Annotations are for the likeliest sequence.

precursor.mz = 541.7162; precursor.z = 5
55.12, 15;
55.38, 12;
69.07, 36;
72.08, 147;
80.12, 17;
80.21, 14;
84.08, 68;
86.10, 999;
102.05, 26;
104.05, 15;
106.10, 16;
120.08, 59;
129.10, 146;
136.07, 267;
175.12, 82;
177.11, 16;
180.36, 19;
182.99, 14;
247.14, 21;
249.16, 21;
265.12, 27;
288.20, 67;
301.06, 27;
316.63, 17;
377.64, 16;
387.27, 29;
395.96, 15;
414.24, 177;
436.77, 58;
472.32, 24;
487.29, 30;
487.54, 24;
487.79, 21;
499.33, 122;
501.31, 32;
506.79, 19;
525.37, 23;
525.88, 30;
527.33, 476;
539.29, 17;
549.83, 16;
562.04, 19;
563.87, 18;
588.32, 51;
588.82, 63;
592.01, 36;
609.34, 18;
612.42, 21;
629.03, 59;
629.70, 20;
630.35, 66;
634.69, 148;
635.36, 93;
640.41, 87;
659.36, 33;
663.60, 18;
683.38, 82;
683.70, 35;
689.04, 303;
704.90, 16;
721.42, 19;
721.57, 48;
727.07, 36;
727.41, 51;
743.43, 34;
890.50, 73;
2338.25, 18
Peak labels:
175.12	y1 +R
288.20	y2 +I
387.27	y3 +V
501.31	y4 +N
630.35	y5 +E
743.43	y6 +L
890.50	y7 +F
634.69	y16+++
689.04	y17+++ +Y
414.24	b4
527.33	b5 +L
640.41	b6 +I
499.33	a5
612.42	a6
72.08	imm V
84.08	imm K-NH3
86.10	imm L/I
102.05	imm E
120.08	imm F
136.07	imm Y
Peptide candidates:
1. RISGLIYEETRGVLKVFLENVIR 99%
Formula: C123H206N34O34
Explained intensity: 69%
Neutral mass: 2703.545 Da
Order not fixed by the main ion series: R1-G4, E8-V16

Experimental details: In terms of species, the sample is from Homo sapiens. Conditions of this sample: strain: U2OS; material: cells; method: SILAC labelling, Q Exactive. Cleavage enzyme: trypsin. How were the ions fragmented? By HCD.